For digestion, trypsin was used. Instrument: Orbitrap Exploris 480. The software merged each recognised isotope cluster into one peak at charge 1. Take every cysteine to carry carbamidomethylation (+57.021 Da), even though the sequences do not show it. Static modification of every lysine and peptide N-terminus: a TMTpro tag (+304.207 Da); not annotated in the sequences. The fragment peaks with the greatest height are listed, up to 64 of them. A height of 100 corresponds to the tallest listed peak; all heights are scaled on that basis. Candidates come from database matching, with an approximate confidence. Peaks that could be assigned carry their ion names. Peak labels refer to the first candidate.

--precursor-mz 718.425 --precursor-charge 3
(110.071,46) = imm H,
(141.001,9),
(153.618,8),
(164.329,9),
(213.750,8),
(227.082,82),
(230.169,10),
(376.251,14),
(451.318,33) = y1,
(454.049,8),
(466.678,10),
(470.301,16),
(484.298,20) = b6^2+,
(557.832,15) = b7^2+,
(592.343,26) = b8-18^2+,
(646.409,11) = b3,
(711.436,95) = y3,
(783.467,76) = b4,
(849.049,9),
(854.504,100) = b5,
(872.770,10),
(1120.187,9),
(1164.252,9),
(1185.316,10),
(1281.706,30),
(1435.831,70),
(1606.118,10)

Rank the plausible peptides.
VIEHALFSAGIPYK
Match confidence: 99%

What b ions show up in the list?
b3, b4, b5, b6 and b7.

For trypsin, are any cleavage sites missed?
Count: 0.

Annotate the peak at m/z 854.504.
The peak at m/z 854.504 is b5: the first 5 residues (VIEHA), charge 1+.

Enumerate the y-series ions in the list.
y1 and y3.